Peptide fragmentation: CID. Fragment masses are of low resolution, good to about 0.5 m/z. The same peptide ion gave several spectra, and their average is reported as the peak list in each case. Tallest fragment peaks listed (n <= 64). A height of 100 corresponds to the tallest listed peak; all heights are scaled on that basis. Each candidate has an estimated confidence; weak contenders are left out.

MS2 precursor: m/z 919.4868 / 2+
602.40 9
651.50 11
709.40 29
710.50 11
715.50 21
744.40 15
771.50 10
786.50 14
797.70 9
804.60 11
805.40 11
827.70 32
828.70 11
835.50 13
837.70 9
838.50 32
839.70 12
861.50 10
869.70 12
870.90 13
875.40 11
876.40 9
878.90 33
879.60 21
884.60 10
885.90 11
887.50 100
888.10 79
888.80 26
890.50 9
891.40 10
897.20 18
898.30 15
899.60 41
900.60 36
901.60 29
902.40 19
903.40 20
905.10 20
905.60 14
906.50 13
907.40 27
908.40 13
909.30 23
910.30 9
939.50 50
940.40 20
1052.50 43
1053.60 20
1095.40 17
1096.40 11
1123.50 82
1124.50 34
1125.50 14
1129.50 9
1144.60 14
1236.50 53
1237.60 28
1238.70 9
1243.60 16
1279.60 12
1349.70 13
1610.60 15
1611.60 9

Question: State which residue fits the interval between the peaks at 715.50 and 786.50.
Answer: Peak-to-peak difference 71.00; matches alanine (A), residue mass 71.04.

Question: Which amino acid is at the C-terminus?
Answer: The residue is arginine (R).

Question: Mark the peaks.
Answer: 709.40: y5; 838.50: y6 +E; 939.50: y7 +T; 1052.50: y8 +L; 1123.50: y9 +A; 1236.50: y10 +I; 1349.70: y11 +I; 602.40: b5; 715.50: b6 +I; 786.50: b7 +A; 899.60: b8 +L; 1243.60: b11 +TEN; 710.50: y5 13C; 940.40: y7 13C; 1053.60: y8 13C; 1124.50: y9 13C; 1237.60: y10 13C

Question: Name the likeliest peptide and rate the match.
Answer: VKNM[+15.9949]IIALTENFLC[+57.0215]R
Match confidence: 99%

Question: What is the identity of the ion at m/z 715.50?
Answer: m/z 715.50 corresponds to b6, i.e. the first 6 residues (VKNMII), charge 1+.

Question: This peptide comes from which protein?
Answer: UDP-glucuronosyltransferase 1A1 (Ugt1a1, Q64550), residues 212 to 226.

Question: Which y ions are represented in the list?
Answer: y5, y6, y7, y8, y9, y10 and y11.